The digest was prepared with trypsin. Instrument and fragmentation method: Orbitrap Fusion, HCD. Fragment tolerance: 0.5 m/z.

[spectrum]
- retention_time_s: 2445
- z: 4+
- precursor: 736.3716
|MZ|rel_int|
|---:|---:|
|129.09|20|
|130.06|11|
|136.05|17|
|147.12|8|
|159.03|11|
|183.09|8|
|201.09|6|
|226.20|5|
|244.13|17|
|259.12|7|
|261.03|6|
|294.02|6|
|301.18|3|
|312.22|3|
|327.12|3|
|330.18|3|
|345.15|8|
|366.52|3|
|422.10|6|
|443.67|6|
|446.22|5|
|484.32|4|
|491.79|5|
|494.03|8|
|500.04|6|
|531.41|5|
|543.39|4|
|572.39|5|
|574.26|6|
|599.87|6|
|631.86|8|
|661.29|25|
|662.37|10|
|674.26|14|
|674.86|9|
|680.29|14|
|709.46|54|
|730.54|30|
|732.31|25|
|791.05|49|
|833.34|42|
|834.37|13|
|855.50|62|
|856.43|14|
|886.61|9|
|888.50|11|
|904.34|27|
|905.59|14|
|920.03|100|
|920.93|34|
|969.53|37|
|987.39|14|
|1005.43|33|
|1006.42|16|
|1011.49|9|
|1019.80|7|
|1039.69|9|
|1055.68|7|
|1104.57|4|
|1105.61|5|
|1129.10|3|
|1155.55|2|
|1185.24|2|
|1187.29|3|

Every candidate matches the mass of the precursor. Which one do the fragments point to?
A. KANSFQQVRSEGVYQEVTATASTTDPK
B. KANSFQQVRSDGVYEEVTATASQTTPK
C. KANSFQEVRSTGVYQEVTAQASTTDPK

B.

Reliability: 90%
Peaks accounted for:
| m/z | ion |
|---|---|
| 147.12 | y1 |
| 244.13 | y2 |
| 345.15 | y3 |
| 446.22 | y4 |
| 574.26 | y5 |
| 661.29 | y6 |
| 732.31 | y7 |
| 833.34 | y8 |
| 904.34 | y9 |
| 1005.43 | y10 |
| 1104.57 | y11 |
| 201.09 | b4²⁺ |
| 709.46 | b13²⁺ |
| 791.05 | b14²⁺ |
| 855.50 | b15²⁺ |
| 920.03 | b16²⁺ |
| 969.53 | b17²⁺ |
| 1055.68 | b19²⁺ |
| 1185.24 | b22²⁺ |
| 129.09 | y1-H2O |
| 327.12 | y3-H2O |
| 987.39 | y10-H2O |
| 183.09 | b2-NH3 |
| 136.05 | Y immonium |
| 662.37 | y6 isotope |
| 834.37 | y8 isotope |
| 1006.42 | y10 isotope |